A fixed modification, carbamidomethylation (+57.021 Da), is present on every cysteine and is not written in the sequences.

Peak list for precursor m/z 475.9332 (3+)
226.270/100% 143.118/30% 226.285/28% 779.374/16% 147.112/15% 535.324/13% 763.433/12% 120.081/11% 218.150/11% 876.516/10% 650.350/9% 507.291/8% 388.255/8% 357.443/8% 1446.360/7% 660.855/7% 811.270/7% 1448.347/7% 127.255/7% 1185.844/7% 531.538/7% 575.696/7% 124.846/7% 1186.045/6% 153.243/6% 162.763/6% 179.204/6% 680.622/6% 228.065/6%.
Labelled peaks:
y(1): 147.112
y(2): 218.150
y(4): 388.255
y(5): 535.324
y(6): 650.350
y(7): 763.433
y(8): 876.516
y(9) 2+: 507.291
Imm-F: 120.081
Ranked matches:
1. ANQVHIIDFGLAK | 0.99
Monoisotopic mass: 1424.7776 Da | Mass error: +0.1 ppm | Explained intensity: 26% | Backbone bonds with an ion: 8 of 12

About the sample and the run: Organisms in this study: Synechocystis sp. PCC 6803 and Chlamydomonas reinhardtii. Sample details: extract: co-immunoprecipitation eluate, in-gel trypsin digest. Proteolysis was carried out with trypsin. Note that fragmentation was by HCD.